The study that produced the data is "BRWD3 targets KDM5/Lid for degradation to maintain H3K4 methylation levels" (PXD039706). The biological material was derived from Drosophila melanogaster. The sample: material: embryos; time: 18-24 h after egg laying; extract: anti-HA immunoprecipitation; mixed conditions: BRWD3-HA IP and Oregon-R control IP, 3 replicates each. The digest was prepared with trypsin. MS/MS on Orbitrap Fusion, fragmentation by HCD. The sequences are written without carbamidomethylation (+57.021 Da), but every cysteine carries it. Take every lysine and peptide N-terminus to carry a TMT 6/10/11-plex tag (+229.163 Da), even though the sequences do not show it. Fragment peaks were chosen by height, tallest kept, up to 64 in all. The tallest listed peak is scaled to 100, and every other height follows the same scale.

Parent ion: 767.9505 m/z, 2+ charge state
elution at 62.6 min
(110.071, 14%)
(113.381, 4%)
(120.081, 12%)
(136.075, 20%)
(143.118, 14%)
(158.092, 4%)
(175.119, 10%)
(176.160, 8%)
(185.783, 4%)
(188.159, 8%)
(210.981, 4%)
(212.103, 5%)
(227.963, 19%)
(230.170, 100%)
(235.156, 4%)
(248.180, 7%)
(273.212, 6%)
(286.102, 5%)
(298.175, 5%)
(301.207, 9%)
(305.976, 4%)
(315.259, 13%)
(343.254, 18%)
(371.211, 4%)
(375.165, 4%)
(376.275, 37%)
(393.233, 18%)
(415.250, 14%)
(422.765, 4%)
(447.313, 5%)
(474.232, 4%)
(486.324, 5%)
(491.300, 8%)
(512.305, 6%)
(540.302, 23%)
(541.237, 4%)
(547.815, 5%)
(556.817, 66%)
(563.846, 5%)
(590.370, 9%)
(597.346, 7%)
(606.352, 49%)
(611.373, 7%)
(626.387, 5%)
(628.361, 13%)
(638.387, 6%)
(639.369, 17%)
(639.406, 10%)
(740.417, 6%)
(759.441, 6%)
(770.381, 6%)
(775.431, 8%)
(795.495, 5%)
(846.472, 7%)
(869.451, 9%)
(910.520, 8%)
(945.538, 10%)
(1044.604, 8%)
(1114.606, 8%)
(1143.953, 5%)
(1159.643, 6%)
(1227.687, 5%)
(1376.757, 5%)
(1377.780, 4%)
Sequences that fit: {"ANVNFAVVDK": 0.99}
Monoisotopic mass: 1533.8921 Da | Matched intensity: 35% | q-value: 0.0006 | Protein: GH01043p (Dmel\CG8064, Q9VE98) | Position in protein: 24-33 | Residues the ladder does not order: V3-N4
Fragment annotation:
| m/z | ion |
|---|---|
| 120.081 | F immonium |
| 230.170 | whole tag |
| 273.212 | a1 |
| 301.207 | b1 |
| 376.275 | y1 |
| 415.250 | b2 |
| 486.324 | a3 |
| 491.300 | y2 |
| 590.370 | y3 |
| 628.361 | b4 |
| 759.441 | prec-NH3²⁺ |
| 775.431 | b5 |
| 846.472 | b6 |
| 945.538 | b7 |
| 1044.604 | b8 |
| 1159.643 | b9 |